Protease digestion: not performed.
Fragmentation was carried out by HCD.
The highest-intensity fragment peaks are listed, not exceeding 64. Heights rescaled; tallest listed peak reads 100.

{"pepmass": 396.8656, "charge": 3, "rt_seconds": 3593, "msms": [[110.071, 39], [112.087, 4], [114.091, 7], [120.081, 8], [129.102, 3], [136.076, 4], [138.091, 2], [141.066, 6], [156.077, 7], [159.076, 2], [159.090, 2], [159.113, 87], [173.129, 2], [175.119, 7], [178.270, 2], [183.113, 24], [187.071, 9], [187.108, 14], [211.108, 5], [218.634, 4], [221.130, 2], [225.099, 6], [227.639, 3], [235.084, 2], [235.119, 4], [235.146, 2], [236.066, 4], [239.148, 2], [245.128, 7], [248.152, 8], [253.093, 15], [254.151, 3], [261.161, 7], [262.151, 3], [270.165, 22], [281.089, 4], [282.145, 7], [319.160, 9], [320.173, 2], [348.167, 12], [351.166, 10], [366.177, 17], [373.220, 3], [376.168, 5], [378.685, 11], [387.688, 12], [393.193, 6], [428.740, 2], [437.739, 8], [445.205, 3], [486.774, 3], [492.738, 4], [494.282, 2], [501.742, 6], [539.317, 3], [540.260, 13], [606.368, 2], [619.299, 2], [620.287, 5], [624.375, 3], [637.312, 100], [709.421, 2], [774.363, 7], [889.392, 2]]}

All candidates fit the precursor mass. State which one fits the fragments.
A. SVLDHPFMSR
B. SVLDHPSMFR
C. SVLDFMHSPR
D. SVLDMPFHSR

The answer is A. The b and y ions that match come to 12 for A, 10 for B, 7 for C and 8 for D.

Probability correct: 0.99
What each peak is: y1 175.12, y2 262.15, y3 393.19, y4 540.26, y5 637.31, y5^2+ 319.16, y6 774.36, y6^2+ 387.69, y7 889.39, y7^2+ 445.21, y8^2+ 501.74, b2 187.11, y2-17 245.13, y3-17 376.17, y5-18 619.30, y5-17 620.29, y6-18^2+ 378.69, y8-18^2+ 492.74, a2 159.11, int. DH-28 225.10, int. HP 235.12, int. DH 253.09, int. LDH 366.18, Imm-H 110.07, Imm-R-17 112.09, Imm-F 120.08